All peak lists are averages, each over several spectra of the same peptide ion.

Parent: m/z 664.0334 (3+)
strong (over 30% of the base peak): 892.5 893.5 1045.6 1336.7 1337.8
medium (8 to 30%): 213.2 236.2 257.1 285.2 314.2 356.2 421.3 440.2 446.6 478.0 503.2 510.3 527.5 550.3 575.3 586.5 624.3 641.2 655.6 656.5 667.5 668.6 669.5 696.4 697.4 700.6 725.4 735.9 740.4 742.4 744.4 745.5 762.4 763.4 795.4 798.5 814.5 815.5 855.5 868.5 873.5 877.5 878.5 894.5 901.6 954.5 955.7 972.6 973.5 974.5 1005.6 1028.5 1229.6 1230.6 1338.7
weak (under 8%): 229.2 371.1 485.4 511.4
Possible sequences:
  LPTQSSQLYGTNLVN[Deamidated]LLK (uncertain)
  LPTQSSQLYGTN[Deamidated]LVNLLK (uncertain)
Protein's organism: Escherichia coli
Peaks accounted for, assuming the first: 356.2 y3-NH3, 440.2 b4, 527.5 b5, 700.6 y6, 725.4 b7-NH3, 742.4 b7, 814.5 y7, 815.5 y7+i, 855.5 b8, 972.6 y9

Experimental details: Species sampled: Escherichia coli. Tandem mass spectra were obtained by HCD. Low-resolution MS/MS; allow 0.5 m/z on fragment masses.